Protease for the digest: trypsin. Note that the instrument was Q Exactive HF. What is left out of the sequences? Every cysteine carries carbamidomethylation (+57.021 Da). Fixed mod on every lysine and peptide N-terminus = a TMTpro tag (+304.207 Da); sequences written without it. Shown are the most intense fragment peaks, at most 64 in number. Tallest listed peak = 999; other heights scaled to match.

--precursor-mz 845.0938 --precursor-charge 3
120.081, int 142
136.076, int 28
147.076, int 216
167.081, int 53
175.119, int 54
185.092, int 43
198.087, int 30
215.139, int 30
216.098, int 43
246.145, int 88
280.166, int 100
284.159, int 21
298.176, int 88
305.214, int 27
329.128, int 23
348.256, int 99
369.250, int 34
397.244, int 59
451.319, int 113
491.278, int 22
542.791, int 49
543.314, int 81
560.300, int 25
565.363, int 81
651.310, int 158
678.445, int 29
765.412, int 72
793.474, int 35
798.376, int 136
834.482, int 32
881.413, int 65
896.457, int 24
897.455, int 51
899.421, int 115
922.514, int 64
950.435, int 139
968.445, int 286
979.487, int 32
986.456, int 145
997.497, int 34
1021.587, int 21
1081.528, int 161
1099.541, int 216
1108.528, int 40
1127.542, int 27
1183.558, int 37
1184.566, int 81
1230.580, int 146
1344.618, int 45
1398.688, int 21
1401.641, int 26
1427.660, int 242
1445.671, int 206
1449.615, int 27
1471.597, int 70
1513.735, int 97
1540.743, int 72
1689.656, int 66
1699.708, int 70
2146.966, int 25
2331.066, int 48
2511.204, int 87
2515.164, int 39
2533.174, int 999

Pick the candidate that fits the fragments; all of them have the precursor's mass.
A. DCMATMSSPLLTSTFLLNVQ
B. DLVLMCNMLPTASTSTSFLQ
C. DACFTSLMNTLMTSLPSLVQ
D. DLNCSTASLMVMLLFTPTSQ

Candidate C, DACFTSLMNTLMTSLPSLVQ. Count of matched b and y ions: 3 for A, 1 for B, 12 for C and 1 for D.

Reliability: 99%
Assignments: 147.076 is y1, 246.145 is y2, 543.314 is y5, 491.278 is b2, 651.310 is b3, 798.376 is b4, 899.421 is b5, 986.456 is b6, 1099.541 is b7, 1230.580 is b8, 1344.618 is b9, 1445.671 is b10, 881.413 is b5-H2O, 968.445 is b6-H2O, 1081.528 is b7-H2O, 1427.660 is b10-H2O, 1540.743 is b11-H2O, 167.081 is PS-H2O internal, 185.092 is PS internal, 198.087 is NT-H2O internal, 215.139 is TL internal, 216.098 is NT internal, 280.166 is SLP-H2O internal, 298.176 is SLP internal, 397.244 is PSLV internal, 120.081 is imm F, 305.214 is intact tag